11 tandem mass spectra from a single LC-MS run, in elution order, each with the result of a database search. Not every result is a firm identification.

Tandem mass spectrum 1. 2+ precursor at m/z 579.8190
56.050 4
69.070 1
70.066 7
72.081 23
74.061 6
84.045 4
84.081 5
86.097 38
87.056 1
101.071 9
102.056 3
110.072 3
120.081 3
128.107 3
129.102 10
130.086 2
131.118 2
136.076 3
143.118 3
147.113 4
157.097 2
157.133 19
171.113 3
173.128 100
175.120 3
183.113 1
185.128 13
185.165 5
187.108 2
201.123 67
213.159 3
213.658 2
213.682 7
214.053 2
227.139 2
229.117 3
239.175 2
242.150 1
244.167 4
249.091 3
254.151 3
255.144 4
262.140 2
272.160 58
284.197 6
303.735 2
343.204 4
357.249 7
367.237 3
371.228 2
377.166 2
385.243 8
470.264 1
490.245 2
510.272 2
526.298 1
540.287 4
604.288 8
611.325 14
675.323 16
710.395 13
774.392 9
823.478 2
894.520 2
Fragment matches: 173.128 (a2) | 201.123 (b2) | 272.160 (b3) | 86.097 (imm. L/I) | 72.081 (imm. V) | 157.133 (internal AI-CO) | 675.323 (y6) | 611.325 (y6-CH4SO) | 185.128 (internal AI) | 710.395 (y7-CH4SO) | 774.392 (y7) | 604.288 (y5) | 385.243 (b4) | 70.066 (imm. P) | 357.249 (a4) | 284.197 (internal VAI) | 74.061 (a1) | 185.165 (internal IV-CO) | 255.144 (y2-NH3) | 540.287 (y5-CH4SO) | 343.204 (y3) | 244.167 (a3) | 213.159 (internal IV) | 171.113 (internal VA) | 175.120 (y1) | 143.118 (internal VA-CO) | 254.151 (b3-H2O) | 367.237 (b4-H2O) | 894.520 (y9-CH4SO) | 823.478 (y8-CH4SO) | 490.245 (y4) | 183.113 (b2-H2O) | 87.056 (imm. N)
Likeliest peptide: TVAIVANM(+15.99)APR
Confidence in the match: 99%
Bonds covered: 8 of 10; Species: Fructobacillus tropaeoli

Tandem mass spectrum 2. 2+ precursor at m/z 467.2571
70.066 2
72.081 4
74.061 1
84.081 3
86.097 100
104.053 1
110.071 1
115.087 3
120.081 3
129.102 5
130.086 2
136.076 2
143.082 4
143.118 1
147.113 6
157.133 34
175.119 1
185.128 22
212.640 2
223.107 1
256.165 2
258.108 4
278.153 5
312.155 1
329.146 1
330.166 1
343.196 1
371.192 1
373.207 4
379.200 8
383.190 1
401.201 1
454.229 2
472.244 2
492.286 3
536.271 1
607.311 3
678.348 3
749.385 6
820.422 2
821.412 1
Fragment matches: 86.097 (imm. L/I) | 157.133 (a2) | 185.128 (b2) | 379.200 (y3) | 749.385 (y7) | 147.113 (y1) | 278.153 (y2) | 129.102 (y1-H2O) | 143.082 (internal AA) | 258.108 (internal AAD) | 115.087 (internal AA-CO) | 492.286 (y4) | 678.348 (y6) | 607.311 (y5) | 84.081 (imm. K-NH3) | 256.165 (b3) | 820.422 (y8) | 130.086 (y1-NH3) | 74.061 (imm. T) | 371.192 (internal AADL) | 329.146 (internal AAAD) | 330.166 (internal DLT) | 401.201 (internal ADLT) | 104.053 (imm. M) | 312.155 (internal DLT-H2O)
Likeliest peptide: LAAADLTMK
Confidence in the match: 99%
Bonds covered: 8 of 8; Species: Fructobacillus tropaeoli

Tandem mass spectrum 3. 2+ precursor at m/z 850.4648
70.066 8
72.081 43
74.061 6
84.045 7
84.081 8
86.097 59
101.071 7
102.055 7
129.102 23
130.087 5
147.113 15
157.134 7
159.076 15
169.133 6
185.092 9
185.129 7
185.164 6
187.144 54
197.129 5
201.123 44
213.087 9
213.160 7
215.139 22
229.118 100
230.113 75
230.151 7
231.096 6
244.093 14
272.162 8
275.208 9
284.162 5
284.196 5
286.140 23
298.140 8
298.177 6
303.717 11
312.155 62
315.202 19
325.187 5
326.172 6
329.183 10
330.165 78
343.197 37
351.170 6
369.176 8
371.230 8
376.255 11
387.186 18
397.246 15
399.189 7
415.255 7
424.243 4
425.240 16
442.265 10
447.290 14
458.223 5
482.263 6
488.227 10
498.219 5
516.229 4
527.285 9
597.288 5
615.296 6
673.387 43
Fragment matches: 229.118 (b2) | 330.165 (b3) | 312.155 (b3-H2O) | 86.097 (imm. L/I) | 187.144 (internal TI-CO) | 201.123 (a2) | 673.387 (y6) | 72.081 (imm. V) | 286.140 (internal IGD) | 129.102 (y1-H2O) | 215.139 (internal TI) | 387.186 (internal TIGD) | 425.240 (b4-H2O) | 147.113 (y1) | 447.290 (y4) | 376.255 (y3) | 527.285 (internal PEATK) | 213.087 (internal ET-H2O) | 275.208 (y2) | 84.081 (imm. K-NH3) | 70.066 (imm. P) | 298.140 (internal PEA) | 272.162 (internal TIG) | 399.189 (internal PEAT) | 102.055 (imm. E) | 84.045 (imm. E-H2O) | 230.151 (internal TK) | 185.129 (internal AL) | 157.134 (internal AL-CO) | 231.096 (internal ET) | 482.263 (b5-H2O) | 74.061 (imm. T) | 615.296 (b6) | 130.087 (y1-NH3) | 197.129 (internal TI-H2O) | 597.288 (b6-H2O)
Likeliest peptide: VETIGDIDALPEATKK
Confidence in the match: 90%
Bonds covered: 8 of 15

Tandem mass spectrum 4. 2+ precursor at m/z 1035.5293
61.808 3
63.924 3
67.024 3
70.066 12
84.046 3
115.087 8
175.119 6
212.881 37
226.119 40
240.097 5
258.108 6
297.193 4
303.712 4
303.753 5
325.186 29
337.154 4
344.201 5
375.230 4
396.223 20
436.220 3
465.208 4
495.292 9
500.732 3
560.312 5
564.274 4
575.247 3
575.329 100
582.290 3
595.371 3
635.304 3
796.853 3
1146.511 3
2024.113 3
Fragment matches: 70.066 (imm. P) | 258.108 (b2) | 175.119 (y1) | 560.312 (y5) | 240.097 (b2-H2O) | 564.274 (b5-H2O) | 465.208 (b4-H2O) | 375.230 (y3) | 337.154 (b3-H2O) | 582.290 (b5) | 84.046 (imm. E-H2O) | 635.304 (b6-H2O)
Likeliest peptide: EQPQVAVLTVDNTDGQSIR
Confidence in the match: 90%
Bonds covered: 5 of 18; Species: Fructobacillus tropaeoli

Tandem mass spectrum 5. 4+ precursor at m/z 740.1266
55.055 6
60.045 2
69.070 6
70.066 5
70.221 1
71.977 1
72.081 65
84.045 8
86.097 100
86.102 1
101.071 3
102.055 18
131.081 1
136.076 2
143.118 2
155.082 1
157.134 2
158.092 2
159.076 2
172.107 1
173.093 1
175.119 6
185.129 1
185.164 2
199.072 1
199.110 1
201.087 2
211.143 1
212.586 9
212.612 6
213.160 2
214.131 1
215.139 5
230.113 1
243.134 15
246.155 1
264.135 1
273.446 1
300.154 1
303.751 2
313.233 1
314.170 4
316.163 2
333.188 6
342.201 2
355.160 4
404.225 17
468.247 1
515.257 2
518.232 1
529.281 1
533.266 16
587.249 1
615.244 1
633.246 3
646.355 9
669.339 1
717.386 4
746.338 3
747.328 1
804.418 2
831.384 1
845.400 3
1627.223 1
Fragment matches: 86.097 (imm. L/I) | 72.081 (imm. V) | 102.055 (imm. E) | 404.225 (y4) | 533.266 (y5) | 243.134 (internal IE) | 646.355 (y6) | 84.045 (imm. E-H2O) | 175.119 (y1) | 333.188 (y3) | 70.066 (imm. P) | 215.139 (internal IE-CO) | 314.170 (internal DVV) | 355.160 (internal PAGE) | 717.386 (y7) | 746.338 (b7) | 845.400 (b8) | 633.246 (internal PAGEYD) | 101.071 (imm. Q) | 185.164 (internal VI-CO) | 157.134 (internal AI-CO) | 213.160 (internal VI) | 316.163 (y3-NH3) | 201.087 (internal EA) | 60.045 (imm. S) | 158.092 (y1-NH3) | 804.418 (y8) | 136.076 (imm. Y) | 159.076 (internal SA) | 515.257 (y5-H2O) | 342.201 (internal VIE) | 214.131 (internal GR) | 468.247 (b5) | 246.155 (y2) | 300.154 (internal EAV) | 173.093 (internal EA-CO) | 131.081 (internal SA-CO) | 185.129 (internal AI) | 230.113 (internal TQ) | 211.143 (b2)
Likeliest peptide: IPAGEYDVVIEAVGRPETQESAIEASAR
Confidence in the match: 90%
Bonds covered: 12 of 27; Species: Fructobacillus tropaeoli

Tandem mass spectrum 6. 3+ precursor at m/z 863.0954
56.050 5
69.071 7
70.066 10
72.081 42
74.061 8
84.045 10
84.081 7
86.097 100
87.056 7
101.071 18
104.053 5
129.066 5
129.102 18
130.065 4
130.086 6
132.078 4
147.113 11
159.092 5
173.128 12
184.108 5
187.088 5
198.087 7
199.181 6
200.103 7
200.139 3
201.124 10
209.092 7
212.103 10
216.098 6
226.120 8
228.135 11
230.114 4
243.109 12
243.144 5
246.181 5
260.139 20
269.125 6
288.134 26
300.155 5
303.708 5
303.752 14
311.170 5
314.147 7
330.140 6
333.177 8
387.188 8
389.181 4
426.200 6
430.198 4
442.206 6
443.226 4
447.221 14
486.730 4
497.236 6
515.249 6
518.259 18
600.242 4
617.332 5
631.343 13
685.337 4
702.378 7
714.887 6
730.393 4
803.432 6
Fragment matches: 86.097 (imm. L/I) | 72.081 (imm. V) | 288.134 (b2) | 260.139 (a2) | 129.102 (y1-H2O) | 101.071 (imm. Q) | 518.259 (y5) | 447.221 (y4) | 631.343 (y6) | 173.128 (internal SI-CO) | 243.109 (internal NQ) | 147.113 (y1) | 228.135 (internal NI) | 201.124 (internal SI) | 212.103 (internal QT-H2O) | 84.045 (imm. E-H2O) | 333.177 (y3) | 74.061 (y1^2) | 387.188 (internal SIAD) | 84.081 (imm. K-NH3) | 198.087 (internal TN-H2O) | 314.147 (internal NQA) | 87.056 (imm. N) | 200.103 (internal QA) | 702.378 (y7) | 216.098 (internal TN) | 442.206 (internal NQAQ) | 803.432 (y8) | 130.086 (y1-NH3) | 330.140 (internal TNN) | 300.155 (internal IAD) | 159.092 (imm. W) | 389.181 (b3) | 600.242 (b5-NH3) | 430.198 (y4-NH3) | 230.114 (internal QT) | 443.226 (internal TNNI) | 200.139 (internal NI-CO)
Likeliest peptide: TWTNNINQAQSIADVQTALANGEK
Confidence in the match: 90%
Bonds covered: 9 of 23; Species: Fructobacillus tropaeoli

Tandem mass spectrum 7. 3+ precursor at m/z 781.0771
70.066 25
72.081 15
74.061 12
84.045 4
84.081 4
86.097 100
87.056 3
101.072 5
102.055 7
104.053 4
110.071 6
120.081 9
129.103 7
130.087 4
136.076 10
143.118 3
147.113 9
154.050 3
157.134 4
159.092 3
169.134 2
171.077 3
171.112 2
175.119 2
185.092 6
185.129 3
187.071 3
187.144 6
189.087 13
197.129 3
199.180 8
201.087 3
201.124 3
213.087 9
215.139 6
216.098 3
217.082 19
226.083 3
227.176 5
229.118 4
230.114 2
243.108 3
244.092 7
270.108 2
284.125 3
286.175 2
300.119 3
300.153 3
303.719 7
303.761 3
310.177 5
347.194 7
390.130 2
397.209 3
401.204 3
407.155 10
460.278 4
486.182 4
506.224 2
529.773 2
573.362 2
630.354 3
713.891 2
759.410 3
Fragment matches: 86.097 (imm. L/I) | 70.066 (imm. P) | 74.061 (y1^2) | 147.113 (y1) | 213.087 (internal DP) | 199.180 (a2) | 129.103 (y1-H2O) | 102.055 (imm. E) | 347.194 (y3) | 215.139 (internal TL) | 187.144 (internal TL-CO) | 185.092 (internal DP-CO) | 101.072 (imm. Q) | 227.176 (b2) | 130.087 (y1-NH3) | 84.045 (imm. E-H2O) | 84.081 (imm. K-NH3) | 486.182 (internal PDSGE) | 460.278 (y4) | 157.134 (internal LA-CO) | 185.129 (internal LA) | 284.125 (internal ADP) | 243.108 (internal NQ) | 300.119 (internal PDS) | 397.209 (internal LADP) | 187.071 (internal AD) | 197.129 (internal TL-H2O) | 300.153 (internal LAD) | 87.056 (imm. N) | 201.087 (internal AE) | 401.204 (internal TLAD) | 230.114 (internal QT) | 529.773 (y10^2) | 573.362 (y5) | 286.175 (internal TLA)
Likeliest peptide: LLNQTLAETLADPDSGEIIAEK
Confidence in the match: 90%
Bonds covered: 6 of 21; Species: Fructobacillus tropaeoli

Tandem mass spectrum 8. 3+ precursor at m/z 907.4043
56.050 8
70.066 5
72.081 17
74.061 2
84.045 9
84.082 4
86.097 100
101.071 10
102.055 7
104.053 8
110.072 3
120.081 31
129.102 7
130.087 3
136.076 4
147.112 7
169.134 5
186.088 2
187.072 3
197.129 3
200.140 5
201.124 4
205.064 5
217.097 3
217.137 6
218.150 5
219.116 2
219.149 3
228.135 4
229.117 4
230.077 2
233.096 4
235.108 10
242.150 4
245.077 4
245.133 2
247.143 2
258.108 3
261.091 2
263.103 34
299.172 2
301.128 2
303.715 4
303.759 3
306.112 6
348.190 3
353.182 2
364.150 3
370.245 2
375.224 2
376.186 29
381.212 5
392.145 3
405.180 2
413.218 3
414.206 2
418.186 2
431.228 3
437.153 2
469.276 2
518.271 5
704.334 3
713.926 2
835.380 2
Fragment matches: 86.097 (imm. L/I) | 263.103 (b2) | 120.081 (imm. F) | 376.186 (b3) | 72.081 (imm. V) | 235.108 (a2) | 101.071 (imm. Q) | 84.045 (imm. E-H2O) | 104.053 (imm. M) | 147.112 (y1) | 129.102 (y1-H2O) | 102.055 (imm. E) | 306.112 (internal TGM(+15.99)) | 217.137 (internal LM-CO) | 200.140 (y2-H2O) | 381.212 (y3) | 205.064 (internal GM(+15.99)) | 518.271 (y4) | 218.150 (y2) | 84.082 (imm. K-NH3) | 229.117 (internal DL) | 233.096 (internal MT) | 201.124 (y2-NH3) | 245.077 (internal DE) | 242.150 (internal LQ) | 136.076 (imm. Y) | 704.334 (y6) | 130.087 (y1-NH3) | 110.072 (imm. H) | 187.072 (internal GE) | 392.145 (internal EFD) | 348.190 (a3) | 301.128 (internal HY) | 405.180 (internal TGM(+15.99)V) | 245.133 (internal LM) | 418.186 (y7^2) | 74.061 (y1^2) | 835.380 (y7) | 186.088 (internal QG) | 299.172 (internal LQG) | 437.153 (internal MTGM(+15.99))
Likeliest peptide: FDLMTGM(+15.99)VGEFDELQGVMGEHYAK
Confidence in the match: 55%
Close rivals: FDLM(+15.99)TGMVGEFDELQGVMGEHYAK [25%]; FDLMTGMVGEFDELQGVM(+15.99)GEHYAK [5%]
Species: Fructobacillus tropaeoli

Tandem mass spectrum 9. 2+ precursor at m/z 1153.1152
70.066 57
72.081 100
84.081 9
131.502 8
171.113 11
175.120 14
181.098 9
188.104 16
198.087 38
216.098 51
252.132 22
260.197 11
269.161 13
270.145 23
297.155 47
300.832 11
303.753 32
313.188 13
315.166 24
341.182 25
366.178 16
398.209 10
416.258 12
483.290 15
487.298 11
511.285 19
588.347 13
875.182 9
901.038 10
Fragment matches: 72.081 (imm. V) | 70.066 (imm. P) | 216.098 (b2) | 297.155 (b3-H2O) | 198.087 (b2-H2O) | 341.182 (internal PTAA) | 315.166 (b3) | 270.145 (internal PTA) | 252.132 (internal PTA-H2O) | 511.285 (internal PTAAGL) | 188.104 (a2) | 175.120 (y1) | 313.188 (internal AAGL) | 588.347 (y6) | 416.258 (y4) | 487.298 (y5) | 171.113 (internal GL)
Likeliest peptide: NTVPTAAGLASSASSFAALTAAVAR
Confidence in the match: 90%
Bonds covered: 6 of 24

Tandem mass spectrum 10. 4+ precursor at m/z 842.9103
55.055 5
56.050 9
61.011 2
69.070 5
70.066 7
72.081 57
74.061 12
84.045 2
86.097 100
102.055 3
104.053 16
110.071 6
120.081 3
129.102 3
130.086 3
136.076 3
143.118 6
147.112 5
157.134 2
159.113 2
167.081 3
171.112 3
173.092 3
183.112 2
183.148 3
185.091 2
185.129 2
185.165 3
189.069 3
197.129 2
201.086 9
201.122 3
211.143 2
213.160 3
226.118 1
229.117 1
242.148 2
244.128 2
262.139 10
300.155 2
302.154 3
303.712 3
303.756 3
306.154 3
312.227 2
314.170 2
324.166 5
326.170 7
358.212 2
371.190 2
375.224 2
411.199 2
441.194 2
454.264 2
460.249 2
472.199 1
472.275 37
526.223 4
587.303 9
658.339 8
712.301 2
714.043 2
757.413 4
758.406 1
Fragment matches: 86.097 (imm. L/I) | 72.081 (imm. V) | 472.275 (y4) | 104.053 (imm. M) | 74.061 (y1^2) | 262.139 (y2) | 201.086 (internal AE) | 587.303 (y5) | 658.339 (y6) | 326.170 (internal DPL) | 70.066 (imm. P) | 110.071 (imm. H) | 143.118 (internal GI-CO) | 324.166 (b3) | 147.112 (y1) | 526.223 (b5) | 757.413 (y7) | 189.069 (internal MG) | 120.081 (imm. F) | 171.112 (internal GI) | 102.055 (imm. E) | 136.076 (imm. Y) | 302.154 (internal MGI) | 201.122 (internal TV) | 183.148 (internal PL-CO) | 130.086 (y1-NH3) | 129.102 (y1-H2O) | 306.154 (b3-H2O) | 173.092 (internal AE-CO) | 84.045 (imm. E-H2O) | 454.264 (y4-H2O) | 712.301 (b6) | 185.129 (internal IA) | 371.190 (internal GIAE) | 300.155 (internal AEV) | 358.212 (internal PFL) | 441.194 (internal PDDI) | 183.112 (internal TV-H2O) | 314.170 (internal IAE) | 211.143 (internal PL) | 157.134 (internal IA-CO) | 411.199 (b4) | 375.224 (y3) | 244.128 (y2-H2O) | 242.148 (internal GIA) | 159.113 (a2) | 229.117 (internal DI)
Likeliest peptide: SVHSDWPDDIHYPFLTTVMGIAEVADPLDK
Confidence in the match: 90%
Bonds covered: 11 of 29; Species: Fructobacillus tropaeoli

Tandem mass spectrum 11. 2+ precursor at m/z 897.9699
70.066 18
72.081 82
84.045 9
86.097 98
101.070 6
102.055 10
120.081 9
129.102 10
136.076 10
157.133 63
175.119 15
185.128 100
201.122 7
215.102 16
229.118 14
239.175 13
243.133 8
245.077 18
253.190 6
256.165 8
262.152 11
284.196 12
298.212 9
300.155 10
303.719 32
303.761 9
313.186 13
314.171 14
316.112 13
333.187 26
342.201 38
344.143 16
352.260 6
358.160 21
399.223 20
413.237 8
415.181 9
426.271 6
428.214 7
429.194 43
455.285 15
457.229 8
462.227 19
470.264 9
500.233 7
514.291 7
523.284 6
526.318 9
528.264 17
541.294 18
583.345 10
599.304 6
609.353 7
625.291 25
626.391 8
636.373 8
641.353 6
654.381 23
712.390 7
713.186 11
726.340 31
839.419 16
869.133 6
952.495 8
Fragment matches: 185.128 (b2) | 86.097 (imm. L/I) | 72.081 (imm. V) | 157.133 (a2) | 429.194 (internal DELA) | 726.340 (y6) | 333.187 (y3) | 625.291 (y5) | 358.160 (internal DEL) | 399.223 (b4) | 462.227 (y4) | 245.077 (internal DE) | 528.264 (b5) | 839.419 (y7) | 344.143 (internal VDE) | 215.102 (internal VD) | 175.119 (y1) | 314.171 (internal ELA) | 284.196 (b3) | 262.152 (y2) | 102.055 (imm. E) | 136.076 (imm. Y) | 84.045 (imm. E-H2O) | 243.133 (internal EL) | 457.229 (internal LVDE) | 952.495 (y8) | 712.390 (b7) | 641.353 (b6)
Likeliest peptide: ALVDELAMLLTYEASR
Confidence in the match: 99%
Bonds covered: 14 of 15; Species: Fructobacillus tropaeoli

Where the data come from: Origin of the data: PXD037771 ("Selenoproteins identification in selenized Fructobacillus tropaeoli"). The biological source of the sample is Fructobacillus tropaeoli. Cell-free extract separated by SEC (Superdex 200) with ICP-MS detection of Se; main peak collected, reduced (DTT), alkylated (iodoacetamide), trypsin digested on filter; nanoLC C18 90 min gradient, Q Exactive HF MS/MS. The protease used was trypsin. Note that the data were acquired on Q Exactive HF with HCD fragmentation.